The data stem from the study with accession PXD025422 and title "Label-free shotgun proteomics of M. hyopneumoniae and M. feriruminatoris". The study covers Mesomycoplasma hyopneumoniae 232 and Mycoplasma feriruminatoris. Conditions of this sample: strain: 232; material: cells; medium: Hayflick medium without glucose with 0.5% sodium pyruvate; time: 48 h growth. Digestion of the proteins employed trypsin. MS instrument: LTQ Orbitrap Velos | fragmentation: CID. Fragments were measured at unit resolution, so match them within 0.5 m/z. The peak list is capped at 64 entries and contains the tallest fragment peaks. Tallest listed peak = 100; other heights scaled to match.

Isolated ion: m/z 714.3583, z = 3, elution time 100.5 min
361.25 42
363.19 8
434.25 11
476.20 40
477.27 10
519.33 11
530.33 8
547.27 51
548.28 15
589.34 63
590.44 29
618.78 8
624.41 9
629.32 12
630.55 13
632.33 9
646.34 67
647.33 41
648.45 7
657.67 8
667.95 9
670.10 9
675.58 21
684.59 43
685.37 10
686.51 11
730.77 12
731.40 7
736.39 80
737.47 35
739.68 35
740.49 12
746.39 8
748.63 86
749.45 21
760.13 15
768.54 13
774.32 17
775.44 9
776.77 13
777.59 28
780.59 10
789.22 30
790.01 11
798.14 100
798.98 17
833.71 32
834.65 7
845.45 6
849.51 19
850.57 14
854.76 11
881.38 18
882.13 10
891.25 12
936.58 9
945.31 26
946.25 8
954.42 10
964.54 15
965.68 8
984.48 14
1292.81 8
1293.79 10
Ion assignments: 361.25 y2 +WR, 476.20 y3 +D, 589.34 y4 +L, 736.39 y5 +F, 849.51 y6 +L, 964.54 y7 +D, 684.59 y11²⁺, 748.63 y12²⁺ +Q, 798.14 y13²⁺ +V, 854.76 y14²⁺ +L, 363.19 b3 +AYQ, 434.25 b4 +A, 547.27 b5 +L, 646.34 b6 +V, 774.32 b7 +Q, 1292.81 b12, 776.77 b14²⁺ +LF, 833.71 b15²⁺ +L, 891.25 b16²⁺ +D, 845.45 y14-H2O²⁺, 629.32 b6-NH3, 519.33 a5, 746.39 a7, 477.27 y3 iso1, 548.28 b5 iso1, 737.47 y5 iso1, 775.44 b7 iso1, 965.68 y7 iso1
Peptide call: AYQALVQSTNTDLFLDWR
P(correct): 0.99
PTMs: none
Formula: C97H145N25O30
Source protein: Lppt protein (mhp384, Q600S0)
Protein positions: 638-655
Order taken from the database: A1-Q3, S8-T11, W17-R18